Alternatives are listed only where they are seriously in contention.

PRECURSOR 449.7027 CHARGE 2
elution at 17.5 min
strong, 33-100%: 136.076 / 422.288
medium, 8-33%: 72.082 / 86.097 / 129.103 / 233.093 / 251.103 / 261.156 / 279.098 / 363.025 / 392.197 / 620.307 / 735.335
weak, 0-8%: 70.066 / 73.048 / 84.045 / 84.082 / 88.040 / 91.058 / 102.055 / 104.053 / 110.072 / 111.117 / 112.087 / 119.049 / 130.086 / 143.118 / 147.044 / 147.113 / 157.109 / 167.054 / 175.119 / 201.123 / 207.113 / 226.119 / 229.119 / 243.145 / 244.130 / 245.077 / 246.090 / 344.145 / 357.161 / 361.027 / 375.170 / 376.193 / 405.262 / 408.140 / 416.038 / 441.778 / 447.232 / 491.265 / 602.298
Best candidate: YDEVMNK
Estimated probability: 99%
Modified residues: none
Theoretical neutral mass: 897.3902 Da
Precursor mass error: +0.7 ppm
Cleavages seen: 6 of 6
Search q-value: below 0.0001
Source protein: Protein translocase subunit SecA (secA, Q0RR55)
Location: 643-649
Organism: Frankia alni
Labelled peaks:
147.113 → y1
261.156 → y2
392.197 → y3
491.265 → y4
620.307 → y5
735.335 → y6
279.098 → b2
408.140 → b3
129.103 → y1-H2O
130.086 → y1-NH3
243.145 → y2-H2O
244.130 → y2-NH3
375.170 → y3-NH3
602.298 → y5-H2O
251.103 → a2
201.123 → internal EV-CO
229.119 → internal EV
245.077 → internal DE
246.090 → internal MN
344.145 → internal DEV
72.082 → V immonium
84.045 → E-H2O immonium
84.082 → K-NH3 immonium
88.040 → D immonium
102.055 → E immonium
104.053 → M immonium
136.076 → Y immonium

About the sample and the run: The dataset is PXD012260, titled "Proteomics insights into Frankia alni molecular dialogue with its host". The origin of the sample is Frankia alni ACN14a. Conditions of this sample: strain: ACN14a. The sample was digested using trypsin. Analysis was carried out on Q Exactive.